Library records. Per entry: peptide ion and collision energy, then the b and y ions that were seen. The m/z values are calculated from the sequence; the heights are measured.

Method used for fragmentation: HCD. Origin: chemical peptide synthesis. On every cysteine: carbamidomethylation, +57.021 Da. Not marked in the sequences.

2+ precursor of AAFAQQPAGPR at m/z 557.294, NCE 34
143.0815 -> 92 b(2)
175.1190 -> 68 y(1)
249.1452 -> 50 y(5)++
272.1717 -> 55 y(2)
290.1499 -> 339 b(3)
329.1932 -> 100 y(3)
361.1870 -> 104 b(4)
377.2037 -> 27 y(7)++
400.2303 -> 45 y(4)
412.7223 -> 18 y(8)++
486.2565 -> 29 y(9)++
489.2456 -> 51 b(5)
497.2831 -> 1000 y(5)
617.3042 -> 41 b(6)
625.3416 -> 427 y(6)
753.4002 -> 490 y(7)
824.4373 -> 437 y(8)
971.5057 -> 137 y(9)

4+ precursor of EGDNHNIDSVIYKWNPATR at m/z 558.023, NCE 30
175.1190 -> 48 y(1)
222.6319 -> 80 y(4)++
276.1666 -> 37 y(2)
347.2037 -> 40 y(3)
383.5452 -> 16 y(9)+++
436.7405 -> 302 y(7)++
444.2565 -> 347 y(4)
518.2722 -> 395 y(8)++
558.2994 -> 1000 y(5)
574.8142 -> 567 y(9)++
624.3484 -> 136 y(10)++
667.2430 -> 35 b(6)
667.8644 -> 304 y(11)++
700.6801 -> 38 y(18)+++
725.3779 -> 163 y(12)++
744.3787 -> 660 y(6)
872.4737 -> 186 y(7)
895.3541 -> 12 b(8)
982.3861 -> 50 b(9)
1035.5370 -> 125 y(8)
1148.6211 -> 19 y(9)

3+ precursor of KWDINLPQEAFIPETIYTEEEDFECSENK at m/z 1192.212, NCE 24
261.1557 -> 105 y(2)
390.1983 -> 61 y(3)
477.2303 -> 169 y(4)
543.2925 -> 69 b(4)
562.7904 -> 170 b(9)++
598.3090 -> 341 b(10)++
637.2610 -> 268 y(5)
657.3355 -> 60 b(5)
671.8431 -> 316 b(11)++
728.3852 -> 131 b(12)++
766.3036 -> 196 y(6)
770.4196 -> 491 b(6)
840.3225 -> 52 y(13)++
891.9567 -> 83 b(15)++
913.3720 -> 136 y(7)
1028.3989 -> 177 y(8)
1030.0304 -> 52 b(17)++
1060.4360 -> 673 y(17)++
1116.9781 -> 112 y(18)++
1124.5735 -> 76 b(9)
1157.4415 -> 187 y(9)
1195.6106 -> 192 b(10)
1286.4841 -> 182 y(10)
1342.6790 -> 302 b(11)
1415.5267 -> 158 y(11)
1455.7631 -> 1000 b(12)
1516.5745 -> 249 y(12)
1679.6377 -> 204 y(13)

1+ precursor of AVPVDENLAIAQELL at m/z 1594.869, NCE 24
502.2871 -> 9 y(4)
573.3243 -> 17 y(5)
611.3035 -> 12 b(6)
686.4083 -> 40 y(6)
725.3464 -> 31 b(7)
757.4454 -> 67 y(7)
838.4305 -> 259 b(8)
870.5295 -> 46 y(8)
909.4677 -> 468 b(9)
984.5724 -> 35 y(9)
1022.5517 -> 1000 b(10)
1093.5887 -> 457 b(11)
1113.6150 -> 29 y(10)
1221.6473 -> 290 b(12)
1228.6420 -> 27 y(11)
1350.6899 -> 617 b(13)
1424.7632 -> 598 y(13)
1463.7740 -> 632 b(14)

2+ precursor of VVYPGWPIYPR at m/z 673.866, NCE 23
199.1441 -> 251 b(2)
272.1717 -> 42 y(2)
362.2074 -> 208 b(3)
416.2292 -> 10 y(6)++
435.2350 -> 18 y(3)
459.2602 -> 10 b(4)
493.2664 -> 726 y(8)++
516.2817 -> 16 b(5)
548.3191 -> 7 y(4)
574.7980 -> 1000 y(9)++
624.3322 -> 9 y(10)++
645.3719 -> 295 y(5)
702.3610 -> 113 b(6)
831.4512 -> 32 y(6)
888.4727 -> 55 y(7)
912.4978 -> 9 b(8)
985.5254 -> 706 y(8)
1075.5612 -> 18 b(9)
1148.5887 -> 146 y(9)
1247.6571 -> 6 y(10)

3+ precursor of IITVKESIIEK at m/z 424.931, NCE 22
147.1128 -> 28 y(1)
227.1754 -> 115 b(2)
276.1554 -> 13 y(2)
389.2395 -> 25 y(3)
423.7502 -> 76 y(7)++
473.2844 -> 37 y(8)++
523.8082 -> 1000 y(9)++
580.3503 -> 314 y(10)++
589.3555 -> 13 y(5)
718.3981 -> 38 y(6)
771.4611 -> 14 b(7)
846.4931 -> 55 y(7)

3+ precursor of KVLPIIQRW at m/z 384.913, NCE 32
205.0972 -> 86 y(1)
228.1707 -> 44 b(2)
341.2547 -> 570 b(3)
361.1983 -> 149 y(2)
438.3075 -> 296 b(4)
489.2568 -> 909 y(3)
551.3915 -> 277 b(5)
602.3409 -> 1000 y(4)
715.4250 -> 50 y(5)

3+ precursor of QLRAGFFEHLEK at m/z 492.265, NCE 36
147.1128 -> 724 y(1)
242.1499 -> 32 b(2)
263.6528 -> 284 y(4)++
276.1554 -> 334 y(2)
389.2395 -> 492 y(3)
398.2510 -> 104 b(3)
401.7083 -> 125 y(6)++
526.2984 -> 1000 y(4)
526.3096 -> 1000 b(5)
543.7776 -> 229 b(9)++
617.3224 -> 33 y(10)++
655.3409 -> 492 y(5)
673.3780 -> 700 b(6)
673.8644 -> 104 y(11)++
802.4094 -> 359 y(6)
820.4464 -> 257 b(7)
949.4778 -> 722 y(7)
949.4890 -> 722 b(8)

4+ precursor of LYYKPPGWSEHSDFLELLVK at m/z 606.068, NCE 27
147.1128 -> 54 y(1)
246.1812 -> 36 y(2)
277.1547 -> 187 b(2)
472.3493 -> 28 y(4)
586.3017 -> 22 y(15)+++
600.8348 -> 21 y(10)++
601.3920 -> 44 y(5)
618.6526 -> 376 y(16)+++
661.3509 -> 85 y(17)+++
708.8721 -> 32 y(12)++
714.4760 -> 19 y(6)
715.7054 -> 398 y(18)+++
770.0598 -> 461 y(19)+++
780.8595 -> 16 b(13)++
830.4225 -> 34 y(14)++
854.3937 -> 65 b(14)++
861.5444 -> 19 y(7)
878.9489 -> 76 y(15)++
927.4753 -> 1000 y(16)++
975.4570 -> 41 b(16)++
976.5714 -> 19 y(8)
991.5227 -> 35 y(17)++
1031.9991 -> 41 b(17)++
1063.6034 -> 29 y(9)

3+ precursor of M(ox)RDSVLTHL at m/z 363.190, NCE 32
132.1019 -> 154 y(1)
210.0890 -> 25 b(3)++
242.1499 -> 28 y(4)++
253.6050 -> 54 b(4)++
269.1608 -> 1000 y(2)
304.1438 -> 39 b(2)
370.2085 -> 563 y(3)
419.1707 -> 201 b(3)
483.2926 -> 354 y(4)
506.2028 -> 687 b(4)
605.2712 -> 111 b(5)